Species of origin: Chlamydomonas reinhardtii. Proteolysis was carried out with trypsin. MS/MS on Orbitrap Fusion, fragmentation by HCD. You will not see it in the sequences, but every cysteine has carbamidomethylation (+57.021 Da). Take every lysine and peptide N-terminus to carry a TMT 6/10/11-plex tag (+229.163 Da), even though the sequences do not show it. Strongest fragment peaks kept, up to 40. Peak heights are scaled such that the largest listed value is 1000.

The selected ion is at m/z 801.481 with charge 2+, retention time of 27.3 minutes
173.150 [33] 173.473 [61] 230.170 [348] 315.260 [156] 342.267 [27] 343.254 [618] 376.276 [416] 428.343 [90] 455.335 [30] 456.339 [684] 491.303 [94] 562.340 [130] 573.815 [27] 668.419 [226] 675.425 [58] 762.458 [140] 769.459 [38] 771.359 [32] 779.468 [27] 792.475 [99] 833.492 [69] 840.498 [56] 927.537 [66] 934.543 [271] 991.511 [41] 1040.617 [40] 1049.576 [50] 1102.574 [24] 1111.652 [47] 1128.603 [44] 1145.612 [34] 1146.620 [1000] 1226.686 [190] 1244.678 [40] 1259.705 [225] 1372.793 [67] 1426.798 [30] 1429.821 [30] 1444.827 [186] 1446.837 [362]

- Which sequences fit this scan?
  LLPDTASLADK, probability 0.99

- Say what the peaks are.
  376.276: y1
491.303: y2
562.340: y3
675.425: y4
762.458: y5
833.492: y6
934.543: y7
1049.576: y8
1146.620: y9
573.815: y9^2
1259.705: y10
343.254: b1
456.339: b2
668.419: b4
769.459: b5
840.498: b6
927.537: b7
1040.617: b8
1111.652: b9
1226.686: b10
1128.603: y9-H2O
315.260: a1
428.343: a2
792.475: precursor-H2O^2
230.170: intact tag

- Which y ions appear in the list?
  y1, y2, y3, y4, y5, y6, y7, y8, y9 and y10.